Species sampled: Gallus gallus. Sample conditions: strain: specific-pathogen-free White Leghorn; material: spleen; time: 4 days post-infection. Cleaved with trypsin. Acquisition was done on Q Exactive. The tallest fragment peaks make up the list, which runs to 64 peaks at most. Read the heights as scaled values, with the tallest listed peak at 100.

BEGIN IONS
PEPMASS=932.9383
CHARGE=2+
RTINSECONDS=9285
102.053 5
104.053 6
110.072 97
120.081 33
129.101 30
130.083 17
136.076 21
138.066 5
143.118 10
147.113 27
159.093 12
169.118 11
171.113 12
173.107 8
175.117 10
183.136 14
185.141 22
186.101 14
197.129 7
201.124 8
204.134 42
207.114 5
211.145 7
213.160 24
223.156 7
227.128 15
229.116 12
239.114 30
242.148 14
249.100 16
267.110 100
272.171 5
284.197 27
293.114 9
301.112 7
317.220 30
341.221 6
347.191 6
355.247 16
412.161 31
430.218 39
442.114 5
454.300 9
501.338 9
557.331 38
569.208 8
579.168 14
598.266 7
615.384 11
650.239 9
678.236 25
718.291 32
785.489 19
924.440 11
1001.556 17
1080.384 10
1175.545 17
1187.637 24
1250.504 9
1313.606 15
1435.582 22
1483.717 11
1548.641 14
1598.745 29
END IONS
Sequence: HEYC[+45.9877]VWTDGLNALLGK (prob. 0.99)
PTMs: methylthio (MMTS) blocking on C4
Chemical formula: C83H125N21O24S2
Error: -1.5 ppm
Cleavages seen: 12 of 15
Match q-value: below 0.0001
Fragment annotation: 147.113 [y1]; 204.134 [y2]; 317.220 [y3]; 501.338 [y5]; 615.384 [y6]; 785.489 [y8]; 1001.556 [y10]; 1187.637 [y11]; 1598.745 [y14]; 267.110 [b2]; 579.168 [b4]; 678.236 [b5]; 1080.384 [b8]; 569.208 [b9++]; 1250.504 [b10]; 1435.582 [b12]; 718.291 [b12++]; 1548.641 [b13]; 129.101 [y1-H2O]; 249.100 [b2-H2O]; 412.161 [b3-H2O]; 239.114 [a2]; 650.239 [a5]; 924.440 [precursor-NH3++]; 143.118 [internal GL-CO]; 171.113 [internal GL]; 284.197 [internal LLG]; 293.114 [internal EY]; 102.053 [immonium E]; 110.072 [immonium H]; 136.076 [immonium Y]; 159.093 [immonium W]